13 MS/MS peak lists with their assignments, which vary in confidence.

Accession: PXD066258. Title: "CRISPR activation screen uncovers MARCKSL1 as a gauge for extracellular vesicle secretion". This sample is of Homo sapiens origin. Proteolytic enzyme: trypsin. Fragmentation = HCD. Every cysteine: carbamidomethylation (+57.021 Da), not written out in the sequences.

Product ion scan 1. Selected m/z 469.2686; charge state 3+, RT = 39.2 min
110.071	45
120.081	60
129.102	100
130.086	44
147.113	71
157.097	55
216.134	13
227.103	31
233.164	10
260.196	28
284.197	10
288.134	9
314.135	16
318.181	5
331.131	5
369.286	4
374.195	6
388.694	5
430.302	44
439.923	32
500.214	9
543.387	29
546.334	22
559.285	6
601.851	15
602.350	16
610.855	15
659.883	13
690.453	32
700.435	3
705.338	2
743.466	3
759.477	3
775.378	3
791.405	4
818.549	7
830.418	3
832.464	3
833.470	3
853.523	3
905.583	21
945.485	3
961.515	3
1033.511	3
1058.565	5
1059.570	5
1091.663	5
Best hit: SPEWSKFLGLIK with an M+1 precursor 0.99
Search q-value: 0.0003
Species: Homo sapiens
Measured neutral mass: 1404.784 Da (M+1 peak)
Order taken from the database: G9-L10
Matched peaks:
120.081	Imm-F
129.102	y1-H2O
130.086	y1-NH3
147.113	y1
157.097	a2
216.134	internal SK
227.103	internal PE
260.196	y2
284.197	internal LGL
314.135	b3
318.181	internal FLG
430.302	y4
439.923	y11 3+
500.214	b4
543.387	y5
546.334	y9 2+
601.851	y10-H2O 2+
602.350	y10-H2O 2+ isotope
610.855	y10 2+
690.453	y6
775.378	internal PEWSKF
818.549	y7
905.583	y8
1091.663	y9

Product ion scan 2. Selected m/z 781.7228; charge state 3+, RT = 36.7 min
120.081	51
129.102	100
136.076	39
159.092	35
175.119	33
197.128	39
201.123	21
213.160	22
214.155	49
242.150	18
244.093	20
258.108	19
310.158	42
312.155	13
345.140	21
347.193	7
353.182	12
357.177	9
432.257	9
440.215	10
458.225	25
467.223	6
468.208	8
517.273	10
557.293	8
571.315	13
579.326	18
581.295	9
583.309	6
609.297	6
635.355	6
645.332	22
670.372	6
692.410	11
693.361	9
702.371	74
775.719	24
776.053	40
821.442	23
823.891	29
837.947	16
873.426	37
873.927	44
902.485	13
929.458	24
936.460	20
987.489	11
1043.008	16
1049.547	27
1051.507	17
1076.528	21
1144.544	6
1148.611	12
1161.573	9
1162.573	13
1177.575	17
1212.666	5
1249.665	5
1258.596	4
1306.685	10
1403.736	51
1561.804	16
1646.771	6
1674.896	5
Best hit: QIENIVDK(+226.08)TFFHQENVR 0.90
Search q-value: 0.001
Species: Homo sapiens
Measured neutral mass: 2342.147 Da
Order taken from the database: Q1-I2, E3-I5, D7-K8, F11-H12, E14-V16
Matched peaks:
120.081	Imm-F
175.119	y1
214.155	a2
242.150	b2
353.182	b3-H2O
357.177	internal IEN
467.223	b4-H2O
468.208	b4-NH3
517.273	y4
581.295	b5-NH3
645.332	y5
775.719	parent-H2O 3+
776.053	parent-NH3 3+
823.891	y11 2+
873.426	y12 2+
873.927	y12 2+ isotope
929.458	y7
1051.507	y15 2+
1076.528	y8
1177.575	y9
1646.771	y11

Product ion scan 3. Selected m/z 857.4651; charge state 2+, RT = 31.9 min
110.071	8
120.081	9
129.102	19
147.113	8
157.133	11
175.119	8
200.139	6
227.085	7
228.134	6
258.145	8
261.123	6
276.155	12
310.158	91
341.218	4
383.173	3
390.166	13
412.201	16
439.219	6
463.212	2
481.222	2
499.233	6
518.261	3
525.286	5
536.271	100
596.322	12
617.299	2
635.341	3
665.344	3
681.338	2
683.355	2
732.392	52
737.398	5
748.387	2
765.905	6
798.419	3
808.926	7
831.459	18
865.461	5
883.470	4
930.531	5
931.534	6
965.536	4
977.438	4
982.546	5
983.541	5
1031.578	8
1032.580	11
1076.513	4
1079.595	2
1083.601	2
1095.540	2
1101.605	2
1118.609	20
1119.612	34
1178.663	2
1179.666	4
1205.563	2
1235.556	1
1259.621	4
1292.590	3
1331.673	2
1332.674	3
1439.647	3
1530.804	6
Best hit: ALGK(+226.08)STVVPVPYEK 0.85 / another sequence or form 0.15
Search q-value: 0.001
Species: Homo sapiens
Measured neutral mass: 1712.916 Da
Order taken from the database: A1-K4
Matched peaks:
129.102	y1-H2O
147.113	y1
157.133	a2
258.145	y2-H2O
261.123	internal PY
276.155	y2
390.166	internal PYE
412.201	internal GK(+226.08)
439.219	y3
481.222	internal GK(+226.08)S-H2O
499.233	internal GK(+226.08)S
518.261	y4-H2O
525.286	internal LGK(+226.08)
536.271	y4
596.322	b4
635.341	y5
665.344	b5-H2O
683.355	b5
732.392	y6
831.459	y7
865.461	b7-H2O
883.470	b7
930.531	y8
982.546	b8
983.541	b8 isotope
1031.578	y9
1079.595	b9
1118.609	y10
1178.663	b10

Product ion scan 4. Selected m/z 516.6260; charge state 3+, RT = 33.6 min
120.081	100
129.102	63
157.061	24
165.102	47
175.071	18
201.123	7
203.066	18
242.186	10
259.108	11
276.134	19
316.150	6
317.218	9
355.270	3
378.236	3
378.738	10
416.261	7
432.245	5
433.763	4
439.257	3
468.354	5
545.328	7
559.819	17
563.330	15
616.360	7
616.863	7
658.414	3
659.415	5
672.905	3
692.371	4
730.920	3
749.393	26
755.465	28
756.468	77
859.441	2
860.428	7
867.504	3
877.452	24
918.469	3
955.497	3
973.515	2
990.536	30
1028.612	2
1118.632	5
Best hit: SDLLKLQGEFQLR with an M+1 precursor 0.99
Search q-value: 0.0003
Species: Homo sapiens
Measured neutral mass: 1546.856 Da (M+1 peak)
Order taken from the database: S1-D2, Q11-R13
Matched peaks:
120.081	Imm-F
175.071	a2
203.066	b2
242.186	internal LK
276.134	internal FQ
316.150	b3
355.270	internal LLK
416.261	y3
468.354	internal LLKL
559.819	y9 2+
563.330	y4
616.360	y10 2+
616.863	y10 2+ isotope
672.905	y11 2+
692.371	y5
749.393	y6
859.441	y7-H2O
860.428	y7-NH3
877.452	y7
973.515	y8-NH3
990.536	y8
1118.632	y9

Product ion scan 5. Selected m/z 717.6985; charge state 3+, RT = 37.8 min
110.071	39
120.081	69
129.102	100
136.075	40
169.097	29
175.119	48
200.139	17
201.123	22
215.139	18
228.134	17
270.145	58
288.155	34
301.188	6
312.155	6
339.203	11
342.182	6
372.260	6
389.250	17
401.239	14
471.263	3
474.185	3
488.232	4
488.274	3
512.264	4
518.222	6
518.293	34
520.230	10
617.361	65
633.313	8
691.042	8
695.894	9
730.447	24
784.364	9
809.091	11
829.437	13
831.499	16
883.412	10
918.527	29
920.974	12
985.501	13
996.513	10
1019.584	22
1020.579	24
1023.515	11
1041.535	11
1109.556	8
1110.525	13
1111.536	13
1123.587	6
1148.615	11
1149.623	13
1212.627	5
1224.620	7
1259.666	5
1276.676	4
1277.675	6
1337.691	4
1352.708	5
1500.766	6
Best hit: SSLLSEEQQETSTLVETIR with an M+1 precursor 0.99
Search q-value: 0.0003
Species: Homo sapiens
Measured neutral mass: 2150.074 Da (M+1 peak)
Order taken from the database: S1-L3, E6-Q8, T17-I18
Matched peaks:
175.119	y1
270.145	b3-H2O
288.155	b3
389.250	y3
401.239	b4
474.185	internal SEEQ
488.274	b5
518.293	y4
617.361	y5
730.447	y6
831.499	y7
918.527	y8
1019.584	y9
1020.579	y9 isotope
1023.515	y18-NH3 2+
1148.615	y10
1149.623	y10 isotope
1276.676	y11
1277.675	y11 isotope

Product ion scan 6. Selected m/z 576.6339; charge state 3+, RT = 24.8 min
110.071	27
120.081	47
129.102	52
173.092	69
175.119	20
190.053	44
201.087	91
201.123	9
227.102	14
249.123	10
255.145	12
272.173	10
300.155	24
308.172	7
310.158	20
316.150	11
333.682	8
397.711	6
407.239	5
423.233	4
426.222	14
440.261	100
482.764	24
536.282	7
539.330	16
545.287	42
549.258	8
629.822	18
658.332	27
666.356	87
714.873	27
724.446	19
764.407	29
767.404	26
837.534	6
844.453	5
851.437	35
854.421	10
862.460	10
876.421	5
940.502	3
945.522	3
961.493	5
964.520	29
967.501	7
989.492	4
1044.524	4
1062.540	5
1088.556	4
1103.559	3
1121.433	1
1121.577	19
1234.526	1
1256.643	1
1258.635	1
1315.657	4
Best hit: AEVLGHK(+226.08)TPEPAPR 0.90
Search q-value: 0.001
Species: Homo sapiens
Measured neutral mass: 1726.880 Da
Order taken from the database: A1-E2, P9-E10, P11-A12
Matched peaks:
110.071	Imm-H
173.092	a2
175.119	y1
201.087	b2
227.102	internal PE
255.145	y2-NH3
272.173	y2
300.155	b3
308.172	internal LGH
333.682	y6 2+
407.239	internal VLGH
423.233	y4-NH3
440.261	y4
549.258	internal GHK(+226.08)
629.822	y9 2+
658.332	y10 2+
666.356	y6
714.873	y11 2+
764.407	y12 2+
767.404	y7
961.493	b7
1044.524	b8-H2O
1062.540	b8
1103.559	y8-H2O
1121.577	y8
1258.635	y9
1315.657	y10

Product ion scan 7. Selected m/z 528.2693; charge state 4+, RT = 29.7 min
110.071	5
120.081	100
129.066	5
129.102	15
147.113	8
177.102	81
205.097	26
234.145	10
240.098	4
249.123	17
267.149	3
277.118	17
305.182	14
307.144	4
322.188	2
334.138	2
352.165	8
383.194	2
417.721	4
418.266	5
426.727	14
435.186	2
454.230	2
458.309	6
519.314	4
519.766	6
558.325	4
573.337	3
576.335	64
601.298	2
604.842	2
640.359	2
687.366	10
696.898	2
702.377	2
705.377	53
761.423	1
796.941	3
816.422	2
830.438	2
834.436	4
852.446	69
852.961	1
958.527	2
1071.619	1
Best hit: EQMEAEIAHLKQEN(+0.98)GILR 0.99
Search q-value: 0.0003
Species: Homo sapiens
Measured neutral mass: 2109.048 Da
Order taken from the database: E1-E4, G15-R18
Matched peaks:
110.071	Imm-H
240.098	b2-H2O
458.309	y4
573.337	y5
604.842	y10 2+
640.359	y11 2+
696.898	y12 2+
702.377	y6
761.423	y13 2+
796.941	y14 2+
830.438	y7
958.527	y8
1071.619	y9

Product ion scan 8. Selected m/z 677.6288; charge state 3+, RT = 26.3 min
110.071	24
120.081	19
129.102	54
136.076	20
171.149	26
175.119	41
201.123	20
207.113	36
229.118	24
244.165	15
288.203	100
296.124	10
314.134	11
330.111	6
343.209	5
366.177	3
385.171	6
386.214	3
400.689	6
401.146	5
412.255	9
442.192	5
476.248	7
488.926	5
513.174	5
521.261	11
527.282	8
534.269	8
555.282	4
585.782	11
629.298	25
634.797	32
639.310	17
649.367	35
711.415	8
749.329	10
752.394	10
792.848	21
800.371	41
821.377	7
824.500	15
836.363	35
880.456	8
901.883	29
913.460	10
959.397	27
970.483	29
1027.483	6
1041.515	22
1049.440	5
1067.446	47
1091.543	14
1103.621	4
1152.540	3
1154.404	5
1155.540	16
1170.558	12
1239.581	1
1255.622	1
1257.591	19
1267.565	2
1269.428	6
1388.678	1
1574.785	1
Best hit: IDMSSNN(+0.98)GCMRDPTLYR 0.90 / IDMSSN(+0.98)NGCMRDPTLYR 0.10
Species: Homo sapiens
Measured neutral mass: 2029.865 Da
Order taken from the database: N6-N7, G8-D12, P13-Y16
Matched peaks, taking the likeliest candidate:
136.076	Imm-Y
175.119	y1
201.123	a2
229.118	b2
296.124	internal DPT-H2O
314.134	internal DPT
634.797	y10 2+
649.367	y5
749.329	y12 2+
792.848	y13 2+
836.363	y14 2+
901.883	y15 2+
959.397	y16 2+

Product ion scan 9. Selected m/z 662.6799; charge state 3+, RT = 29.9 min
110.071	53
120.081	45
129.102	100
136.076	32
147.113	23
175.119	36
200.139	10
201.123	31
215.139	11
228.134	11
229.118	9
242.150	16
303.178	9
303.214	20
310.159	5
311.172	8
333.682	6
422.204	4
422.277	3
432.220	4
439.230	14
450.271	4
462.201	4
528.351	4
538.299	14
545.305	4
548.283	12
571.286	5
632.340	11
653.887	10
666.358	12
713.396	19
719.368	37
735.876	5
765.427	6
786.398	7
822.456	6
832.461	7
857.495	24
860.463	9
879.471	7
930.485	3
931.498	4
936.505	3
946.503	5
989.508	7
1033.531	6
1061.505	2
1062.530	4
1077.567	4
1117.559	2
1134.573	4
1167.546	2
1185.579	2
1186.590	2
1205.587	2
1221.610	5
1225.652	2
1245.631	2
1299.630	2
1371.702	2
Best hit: (+26.02)-QGVQVQVSTSNISSLEGAR 0.90
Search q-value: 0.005
Species: Homo sapiens
Measured neutral mass: 1985.018 Da
Order taken from the database: Q1-V3, G17-A18
Matched peaks:
175.119	y1
303.178	y3
311.172	b3
422.204	b4-NH3
432.220	y4
439.230	b4
538.299	b5
545.305	y5
632.340	y6
666.358	b6
719.368	y7
765.427	b7
832.461	y8
946.503	y9
1033.531	y10
1117.559	y11-NH3
1134.573	y11
1221.610	y12

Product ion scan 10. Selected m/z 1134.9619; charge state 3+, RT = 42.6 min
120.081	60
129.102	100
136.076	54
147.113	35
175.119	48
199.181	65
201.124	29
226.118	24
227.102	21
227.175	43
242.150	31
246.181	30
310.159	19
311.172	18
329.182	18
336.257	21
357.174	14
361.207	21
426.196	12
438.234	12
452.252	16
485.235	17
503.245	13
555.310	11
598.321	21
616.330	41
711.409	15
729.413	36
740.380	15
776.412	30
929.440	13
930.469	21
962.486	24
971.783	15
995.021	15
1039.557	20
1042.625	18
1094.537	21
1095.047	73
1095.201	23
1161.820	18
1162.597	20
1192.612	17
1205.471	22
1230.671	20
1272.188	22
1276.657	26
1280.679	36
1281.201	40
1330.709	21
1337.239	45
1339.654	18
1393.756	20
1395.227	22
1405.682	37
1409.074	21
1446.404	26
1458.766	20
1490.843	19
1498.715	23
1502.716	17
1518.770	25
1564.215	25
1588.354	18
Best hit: LLSSSQIITSVVSVVKELIENSLDAGATSVDVK with an M+1 precursor 0.90
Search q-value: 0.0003
Species: Homo sapiens
Measured neutral mass: 3401.864 Da (M+1 peak)
Order taken from the database: S3-Q6, T9-L18, S22-L23, D24-A25, G26-V30
Matched peaks:
129.102	y1-H2O
147.113	y1
199.181	a2
227.175	b2
246.181	y2
311.172	internal SQI-H2O
329.182	internal SQI
357.174	internal IEN
361.207	y3
598.321	b6-H2O
616.330	b6
711.409	b7-H2O
729.413	b7
776.412	y8
962.486	y10
1162.597	y12
1272.188	y25-NH3 2+
1276.657	y13
1280.679	y25 2+
1337.239	y26 2+
1393.756	y27 2+
1405.682	y14
1518.770	y15
1588.354	y31 2+

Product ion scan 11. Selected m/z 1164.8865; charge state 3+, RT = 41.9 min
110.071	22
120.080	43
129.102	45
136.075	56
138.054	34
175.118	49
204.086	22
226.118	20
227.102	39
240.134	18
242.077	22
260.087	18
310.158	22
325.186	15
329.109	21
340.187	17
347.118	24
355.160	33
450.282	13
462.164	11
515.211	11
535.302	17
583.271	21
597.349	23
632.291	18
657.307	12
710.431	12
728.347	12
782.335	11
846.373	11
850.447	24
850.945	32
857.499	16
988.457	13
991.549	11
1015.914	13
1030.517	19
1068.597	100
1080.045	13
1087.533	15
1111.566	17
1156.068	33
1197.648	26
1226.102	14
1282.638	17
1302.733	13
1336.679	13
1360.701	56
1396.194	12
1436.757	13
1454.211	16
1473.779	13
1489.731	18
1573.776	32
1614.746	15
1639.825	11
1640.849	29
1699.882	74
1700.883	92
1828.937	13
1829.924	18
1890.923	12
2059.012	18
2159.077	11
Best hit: unidentified
Measured neutral mass: 3491.638 Da

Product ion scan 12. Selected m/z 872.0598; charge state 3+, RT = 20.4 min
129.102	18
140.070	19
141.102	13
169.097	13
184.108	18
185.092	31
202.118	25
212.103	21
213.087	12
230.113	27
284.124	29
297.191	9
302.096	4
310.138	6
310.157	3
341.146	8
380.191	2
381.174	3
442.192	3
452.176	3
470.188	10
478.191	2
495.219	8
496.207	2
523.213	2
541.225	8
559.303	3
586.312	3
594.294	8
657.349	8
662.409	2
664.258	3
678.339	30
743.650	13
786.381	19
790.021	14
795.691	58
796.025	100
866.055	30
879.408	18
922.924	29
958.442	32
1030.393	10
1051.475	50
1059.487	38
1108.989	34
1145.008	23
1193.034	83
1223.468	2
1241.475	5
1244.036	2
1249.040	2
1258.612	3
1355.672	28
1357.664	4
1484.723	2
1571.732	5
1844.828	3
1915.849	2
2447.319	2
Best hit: QTPADGEASGESEPAKGSEEAK(+226.08)GR 0.85 / another sequence or form 0.15
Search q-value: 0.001
Species: Homo sapiens
Measured neutral mass: 2613.158 Da
Order taken from the database: Q1-T2, P3-A4, G6-E7, G10-E11, G17-E20, K22-R24
Matched peaks:
141.102	internal PA-CO
169.097	internal PA
202.118	a2
212.103	b2-H2O
213.087	b2-NH3
230.113	b2
284.124	internal PAD
297.191	internal PAK
302.096	internal DGE
310.138	b3-NH3
341.146	internal PADG
380.191	b4-H2O
381.174	b4-NH3
470.188	internal PADGE
495.219	b5-H2O
496.207	b5-NH3
541.225	internal PADGEA
586.312	y3
594.294	y9 2+
657.349	y4
678.339	y11 2+
795.691	y22 3+
796.025	y22 3+ isotope
866.055	parent-H2O 3+
879.408	y15 2+
922.924	y16 2+
958.442	y17 2+
1051.475	y19 2+
1059.487	y8
1108.989	y20 2+
1193.034	y22 2+
1258.612	y10
1355.672	y11
1484.723	y12
1571.732	y13
1844.828	y16

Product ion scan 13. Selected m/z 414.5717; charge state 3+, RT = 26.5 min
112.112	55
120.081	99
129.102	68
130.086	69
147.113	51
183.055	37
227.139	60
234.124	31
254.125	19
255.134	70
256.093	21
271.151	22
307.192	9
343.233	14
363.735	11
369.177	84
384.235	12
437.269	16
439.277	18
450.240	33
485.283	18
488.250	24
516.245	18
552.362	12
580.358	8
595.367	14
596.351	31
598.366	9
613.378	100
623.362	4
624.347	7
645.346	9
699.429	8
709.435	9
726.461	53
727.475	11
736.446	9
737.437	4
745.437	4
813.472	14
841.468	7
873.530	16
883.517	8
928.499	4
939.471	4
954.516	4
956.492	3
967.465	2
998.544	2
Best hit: (+26.02)-LDNFINRPVK 0.90
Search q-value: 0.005
Species: Escherichia coli
Measured neutral mass: 1240.693 Da
Order taken from the database: L1-D2, N6-R7, P8-V9
Matched peaks:
112.112	a1
120.081	Imm-F
129.102	y1-H2O
130.086	y1-NH3
147.113	y1
227.139	a2
255.134	b2
271.151	internal NR
307.192	y5 2+
343.233	y3
363.735	y6 2+
369.177	b3
384.235	internal INR
437.269	y7 2+
450.240	b7 2+
488.250	a4
516.245	b4
596.351	y5-NH3
613.378	y5
709.435	y6-NH3
726.461	y6
873.530	y7